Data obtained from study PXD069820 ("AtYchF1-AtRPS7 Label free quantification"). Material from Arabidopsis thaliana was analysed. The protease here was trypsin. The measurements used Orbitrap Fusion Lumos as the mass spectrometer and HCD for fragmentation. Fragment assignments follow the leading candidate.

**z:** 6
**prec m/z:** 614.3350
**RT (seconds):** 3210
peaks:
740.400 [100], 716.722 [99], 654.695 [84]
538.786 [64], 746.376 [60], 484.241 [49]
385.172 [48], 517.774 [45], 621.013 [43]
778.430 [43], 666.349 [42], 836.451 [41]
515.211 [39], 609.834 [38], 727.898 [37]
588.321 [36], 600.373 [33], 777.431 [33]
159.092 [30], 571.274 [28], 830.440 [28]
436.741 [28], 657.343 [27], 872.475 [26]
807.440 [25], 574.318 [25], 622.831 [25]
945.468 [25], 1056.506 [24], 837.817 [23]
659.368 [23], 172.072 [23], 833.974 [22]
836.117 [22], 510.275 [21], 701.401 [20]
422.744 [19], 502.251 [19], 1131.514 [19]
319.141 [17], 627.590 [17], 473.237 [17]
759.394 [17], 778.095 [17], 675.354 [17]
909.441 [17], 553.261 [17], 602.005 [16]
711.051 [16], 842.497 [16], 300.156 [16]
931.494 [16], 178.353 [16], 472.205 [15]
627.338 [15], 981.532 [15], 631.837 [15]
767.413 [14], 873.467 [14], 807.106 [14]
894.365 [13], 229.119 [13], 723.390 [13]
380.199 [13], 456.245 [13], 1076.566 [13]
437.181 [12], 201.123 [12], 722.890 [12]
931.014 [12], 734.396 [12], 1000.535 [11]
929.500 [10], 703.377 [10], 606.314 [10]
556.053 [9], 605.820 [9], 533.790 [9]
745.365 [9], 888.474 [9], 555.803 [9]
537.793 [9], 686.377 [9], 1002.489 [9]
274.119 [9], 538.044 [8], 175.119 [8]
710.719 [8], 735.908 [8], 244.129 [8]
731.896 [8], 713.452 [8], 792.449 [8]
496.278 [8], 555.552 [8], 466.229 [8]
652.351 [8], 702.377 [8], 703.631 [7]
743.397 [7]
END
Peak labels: 175.119 is y1 | 517.774 is y9++ | 574.318 is y10++ | 609.834 is y11++ | 659.368 is y12++ | 727.898 is y13++ | 777.431 is y14++ | 833.974 is y15++ | 602.005 is y16+++ | 931.014 is y17++ | 621.013 is y17+++ | 981.532 is y18++ | 654.695 is y18+++ | 716.722 is y19+++ | 740.400 is y20+++ | 778.095 is y21+++ | 807.106 is y22+++ | 836.117 is y23+++ | 502.251 is b4 | 759.394 is b7 | 380.199 is b7++ | 872.475 is b8 | 436.741 is b8++ | 510.275 is b9++ | 1076.566 is b10 | 538.786 is b10++ | 588.321 is b11++ | 631.837 is b12++ | 675.354 is b13++ | 731.896 is b14++ | 767.413 is b15++ | 484.241 is b4-H2O | 622.831 is b12-H2O++ | 666.349 is b13-H2O++ | 722.890 is b14-H2O++ | 201.123 is int. LS | 244.129 is int. GVS | 159.092 is imm. W | 723.390 is b14-H2O++ iso1 | 778.430 is y21+++ iso1 | 807.440 is y22+++ iso1 | 836.451 is y23+++ iso1
Assignment: LNHHLSGLFGVSSLAWTGHLVHVAIPASRGEYVR
Estimated probability: 0.99
Other possibilities: -
Modified residues: none
Chemical formula: C168H258N50O44
Theoretical neutral mass: 3679.9488 Da
Error: +4.8 ppm
Explained intensity: 58%
Backbone bonds with an ion: 21 of 33
Source protein: Photosystem I P700 chlorophyll a apoprotein A2 (psaB, P56767)
Measured neutral mass: 3679.966 Da